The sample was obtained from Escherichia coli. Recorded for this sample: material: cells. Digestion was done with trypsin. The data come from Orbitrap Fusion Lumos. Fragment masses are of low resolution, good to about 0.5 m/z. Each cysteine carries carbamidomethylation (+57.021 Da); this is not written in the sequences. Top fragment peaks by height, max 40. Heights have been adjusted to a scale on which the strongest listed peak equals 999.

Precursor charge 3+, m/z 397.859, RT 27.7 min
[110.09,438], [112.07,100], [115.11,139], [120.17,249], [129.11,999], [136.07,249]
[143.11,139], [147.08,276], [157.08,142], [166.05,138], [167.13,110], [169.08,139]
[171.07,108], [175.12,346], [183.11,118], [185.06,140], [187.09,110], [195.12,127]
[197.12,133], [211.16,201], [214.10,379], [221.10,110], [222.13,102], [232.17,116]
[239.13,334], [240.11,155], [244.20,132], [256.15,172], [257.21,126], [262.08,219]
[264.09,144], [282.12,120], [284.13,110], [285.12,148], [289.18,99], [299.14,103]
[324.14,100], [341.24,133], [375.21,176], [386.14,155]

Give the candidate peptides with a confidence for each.
THFTSGGELDK - confident, 99%

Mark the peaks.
[(147.08, "y1"), (262.08, "y2"), (375.21, "y3"), (239.13, "b2"), (386.14, "b3"), (129.11, "y1-H2O"), (221.10, "b2-H2O"), (110.09, "Imm-H")]

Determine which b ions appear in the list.
b2 and b3.